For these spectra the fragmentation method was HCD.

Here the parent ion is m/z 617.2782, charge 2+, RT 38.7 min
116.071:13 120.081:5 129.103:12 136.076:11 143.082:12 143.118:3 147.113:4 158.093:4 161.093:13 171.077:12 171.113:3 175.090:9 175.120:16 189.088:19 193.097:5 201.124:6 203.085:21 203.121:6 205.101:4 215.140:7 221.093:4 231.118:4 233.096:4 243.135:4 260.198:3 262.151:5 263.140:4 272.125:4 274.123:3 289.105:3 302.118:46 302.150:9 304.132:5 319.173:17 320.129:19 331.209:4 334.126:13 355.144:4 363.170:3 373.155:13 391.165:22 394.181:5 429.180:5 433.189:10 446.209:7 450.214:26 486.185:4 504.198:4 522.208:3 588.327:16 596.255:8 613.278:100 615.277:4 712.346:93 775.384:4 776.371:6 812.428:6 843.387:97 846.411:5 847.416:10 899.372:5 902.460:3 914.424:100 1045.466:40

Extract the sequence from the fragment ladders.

The precursor at m/z 617.2782, charge 2+, has a neutral mass of 1232.542 Da.

y ions, from the C-terminus, starting at water plus a proton (19.018):
y1 175.120: +156.102 = R
y2 262.151: +87.031 = S
y3 319.173: +57.022 = G
y4 450.214: +131.041 = M
y5 613.278: +163.064 = Y
y6 712.346: +99.068 = V
y7 843.387: +131.041 = M
y8 914.424: +71.037 = A
y9 1045.466: +131.042 = M
The last y ion falls 188.08 short of MH+, which corresponds to a gap, perhaps S + T

For the b series, read from the N-terminus and start from a proton (1.007):
b2 189.088: +188.081 = a gap, perhaps G + M, or S + T
b3 320.129: +131.041 = M
b4 391.165: +71.036 = A
b5 522.208: +131.043 = M

Putting the steps together: <gap 188.081>MAMVYMGSR. This is not a full sequence.

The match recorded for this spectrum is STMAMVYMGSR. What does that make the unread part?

ST weighs 188.080, for the gap of 188.081.
Calculated mass 1232.535 Da; observed 1232.542 Da.

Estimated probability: 99%
Peaks accounted for: 613.278 [y5], 914.424 [y8], 843.387 [y7], 712.346 [y6], 302.118 [b3-H2O], 1045.466 [y9], 450.214 [y4], 391.165 [b4], 203.085 [int MA], 320.129 [b3], 189.088 [b2], 319.173 [y3], 175.120 [y1], 161.093 [a2], 373.155 [b4-H2O], 334.126 [int MAM], 171.077 [b2-H2O], 136.076 [imm. Y], 433.189 [y4-NH3], 175.090 [int MA-CO], 302.150 [y3-NH3], 596.255 [y5-NH3], 203.121 [int MV-CO], 394.181 [int MVY], 262.151 [y2], 304.132 [int TMA], 504.198 [b5-H2O], 233.096 [int TM], 263.140 [int VY], 158.093 [y1-NH3], 231.118 [int MV], 205.101 [int TM-CO], 522.208 [b5], 363.170 [a4]